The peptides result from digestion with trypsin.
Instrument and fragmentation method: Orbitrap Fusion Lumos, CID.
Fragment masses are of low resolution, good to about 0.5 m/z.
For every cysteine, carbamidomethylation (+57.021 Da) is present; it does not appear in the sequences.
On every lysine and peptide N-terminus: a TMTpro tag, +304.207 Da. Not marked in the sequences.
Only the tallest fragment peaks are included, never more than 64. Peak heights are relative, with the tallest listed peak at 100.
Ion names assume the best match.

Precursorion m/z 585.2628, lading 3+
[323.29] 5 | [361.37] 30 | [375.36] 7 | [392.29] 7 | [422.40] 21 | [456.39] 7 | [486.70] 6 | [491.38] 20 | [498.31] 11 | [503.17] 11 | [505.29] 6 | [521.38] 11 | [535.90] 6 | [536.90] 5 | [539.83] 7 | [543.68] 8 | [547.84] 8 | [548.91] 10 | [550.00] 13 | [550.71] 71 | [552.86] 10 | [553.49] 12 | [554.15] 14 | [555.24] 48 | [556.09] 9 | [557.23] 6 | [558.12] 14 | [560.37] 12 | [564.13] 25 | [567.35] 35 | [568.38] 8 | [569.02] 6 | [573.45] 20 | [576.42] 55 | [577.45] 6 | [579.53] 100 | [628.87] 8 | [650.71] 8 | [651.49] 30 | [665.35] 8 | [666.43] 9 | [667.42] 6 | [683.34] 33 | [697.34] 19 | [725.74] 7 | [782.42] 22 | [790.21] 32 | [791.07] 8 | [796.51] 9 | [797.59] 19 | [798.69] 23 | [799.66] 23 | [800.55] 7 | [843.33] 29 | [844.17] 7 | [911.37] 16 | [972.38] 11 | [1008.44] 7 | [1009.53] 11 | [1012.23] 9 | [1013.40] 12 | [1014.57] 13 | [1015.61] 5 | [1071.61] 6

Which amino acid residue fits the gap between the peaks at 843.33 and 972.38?
The residue matching the gap of 129.05 is glutamate (E), residue mass 129.04.

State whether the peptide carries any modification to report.
No, none to report.

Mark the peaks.
498.31: y4, 555.24: y5 +G, 683.34: y6 +Q, 843.33: y7 +C, 422.40: y7++, 972.38: y8 +E, 486.70: y8++, 392.29: b1 +S, 491.38: b2 +V, 651.49: b3 +C, 782.42: b4 +M, 911.37: b5 +E, 1071.61: b6 +C, 628.87: b8++ +QG, 697.34: b9++ +H, 725.74: b10++ +G, 790.21: b11++ +E, 665.35: y6-H2O, 579.53: parent-H2O+++, 556.09: y5 13C, 844.17: y7 13C

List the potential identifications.
SVCMECQGHGER (near certain)

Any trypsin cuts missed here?
No, none.

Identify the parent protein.
DnaJ homolog subfamily A member 1 (DNAJA1, P31689), residues 175 to 186.

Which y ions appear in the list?
y4, y5, y6, y7 and y8.